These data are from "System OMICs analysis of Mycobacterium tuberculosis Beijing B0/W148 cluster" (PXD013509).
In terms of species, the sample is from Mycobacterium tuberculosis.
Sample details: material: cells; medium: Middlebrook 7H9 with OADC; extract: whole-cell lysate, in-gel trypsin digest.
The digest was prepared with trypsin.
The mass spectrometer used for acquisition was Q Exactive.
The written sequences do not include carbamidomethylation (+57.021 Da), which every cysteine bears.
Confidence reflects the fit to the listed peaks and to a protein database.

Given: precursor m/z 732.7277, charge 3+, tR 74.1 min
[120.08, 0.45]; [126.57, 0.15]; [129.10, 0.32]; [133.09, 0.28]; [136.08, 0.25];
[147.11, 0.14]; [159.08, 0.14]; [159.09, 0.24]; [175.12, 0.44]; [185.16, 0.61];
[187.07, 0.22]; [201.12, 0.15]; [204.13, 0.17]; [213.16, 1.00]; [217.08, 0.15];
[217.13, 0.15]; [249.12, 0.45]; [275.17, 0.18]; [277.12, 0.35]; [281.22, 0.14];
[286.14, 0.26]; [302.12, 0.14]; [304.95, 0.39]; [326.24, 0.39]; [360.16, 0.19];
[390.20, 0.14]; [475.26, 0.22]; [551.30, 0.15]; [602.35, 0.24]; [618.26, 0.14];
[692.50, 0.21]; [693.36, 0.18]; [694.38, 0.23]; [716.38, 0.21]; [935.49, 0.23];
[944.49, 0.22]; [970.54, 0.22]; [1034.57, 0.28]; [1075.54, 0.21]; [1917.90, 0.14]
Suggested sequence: GEVLEVALDHVVIEAAGVGYR (prob. 0.90)
Mods: none; Formula: C98H158N26O31; Share of listed intensity explained: 21%; From protein: Holliday junction branch migration complex subunit RuvA (ruvA, P9WGW3); Taxon: Mycobacterium tuberculosis; Neutral mass: 2195.161 Da; Stretches of unproven order: G1-E2, L4-V11, I13-E14, G17-Y20
Peak identities: y1 = 175.12, y10 = 1034.57, b3 = 286.14, immonium Y = 136.08, y9 = 935.49, b2 = 187.07, y7 = 693.36, y5 = 551.30, a2 = 159.08